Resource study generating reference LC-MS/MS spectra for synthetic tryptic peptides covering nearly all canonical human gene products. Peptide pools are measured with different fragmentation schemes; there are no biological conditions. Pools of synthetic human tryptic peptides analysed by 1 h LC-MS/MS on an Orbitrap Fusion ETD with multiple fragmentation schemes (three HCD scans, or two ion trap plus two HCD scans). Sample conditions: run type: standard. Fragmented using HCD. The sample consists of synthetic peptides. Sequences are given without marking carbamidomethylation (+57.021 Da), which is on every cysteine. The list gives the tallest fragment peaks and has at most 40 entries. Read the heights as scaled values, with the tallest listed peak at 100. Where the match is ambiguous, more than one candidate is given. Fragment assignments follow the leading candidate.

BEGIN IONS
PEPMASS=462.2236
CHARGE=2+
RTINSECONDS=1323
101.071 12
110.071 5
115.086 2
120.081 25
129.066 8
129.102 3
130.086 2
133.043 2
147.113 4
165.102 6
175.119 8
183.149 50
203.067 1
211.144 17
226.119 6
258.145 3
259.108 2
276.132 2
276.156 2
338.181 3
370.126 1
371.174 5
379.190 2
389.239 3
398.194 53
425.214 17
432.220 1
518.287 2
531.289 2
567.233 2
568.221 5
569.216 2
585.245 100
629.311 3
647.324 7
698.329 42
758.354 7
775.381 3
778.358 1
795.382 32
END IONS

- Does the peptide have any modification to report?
  No.

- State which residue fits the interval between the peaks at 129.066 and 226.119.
  The residue matching the gap of 97.053 is proline (P), residue mass 97.053.

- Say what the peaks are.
  175.12 -> y1, 338.18 -> y2, 425.21 -> y3, 585.25 -> y4, 698.33 -> y5, 795.38 -> y6, 398.19 -> y6²⁺, 129.07 -> b2, 226.12 -> b3, 567.23 -> y4-H2O, 568.22 -> y4-NH3, 778.36 -> y6-NH3, 101.07 -> a2, 183.15 -> int. PL-CO, 211.14 -> int. PL, 371.17 -> int. PLC, 133.04 -> immonium C(cam)

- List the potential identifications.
  GAPLCSYR
Confidence: 99%